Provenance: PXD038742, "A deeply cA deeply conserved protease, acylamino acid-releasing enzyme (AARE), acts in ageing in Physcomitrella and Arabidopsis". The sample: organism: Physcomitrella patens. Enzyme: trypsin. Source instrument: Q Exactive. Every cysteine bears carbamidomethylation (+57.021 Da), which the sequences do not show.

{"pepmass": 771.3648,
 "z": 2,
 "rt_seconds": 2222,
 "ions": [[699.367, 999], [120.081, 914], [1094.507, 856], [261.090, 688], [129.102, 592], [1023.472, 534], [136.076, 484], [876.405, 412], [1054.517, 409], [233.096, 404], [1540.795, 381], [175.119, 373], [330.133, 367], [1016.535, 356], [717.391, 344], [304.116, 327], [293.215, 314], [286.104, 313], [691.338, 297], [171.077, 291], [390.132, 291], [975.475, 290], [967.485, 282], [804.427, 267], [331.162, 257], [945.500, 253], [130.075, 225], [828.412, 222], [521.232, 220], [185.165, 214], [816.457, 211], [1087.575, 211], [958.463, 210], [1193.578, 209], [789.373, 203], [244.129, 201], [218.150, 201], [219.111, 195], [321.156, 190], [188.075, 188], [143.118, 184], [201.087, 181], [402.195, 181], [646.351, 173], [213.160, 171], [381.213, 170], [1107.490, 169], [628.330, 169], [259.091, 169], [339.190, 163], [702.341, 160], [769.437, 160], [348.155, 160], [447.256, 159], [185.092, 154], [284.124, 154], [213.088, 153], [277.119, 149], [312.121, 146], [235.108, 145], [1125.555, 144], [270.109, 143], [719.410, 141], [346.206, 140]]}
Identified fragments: y(1) at 175.119; y(5) at 521.232; y(7) at 691.338; y(8) at 804.427; y(9) at 967.485; y(10) at 1054.517; y(11) at 1125.555; imm(F) at 120.081; imm(Y) at 136.076
Top candidate: FGPDASYLAVGSSDR
Conf.: confident
Also possible: none found
Elemental formula: C67H100N18O24
Theoretical neutral mass: 1540.7158 Da
Matched intensity: 19%
Cleavages seen: 7 of 14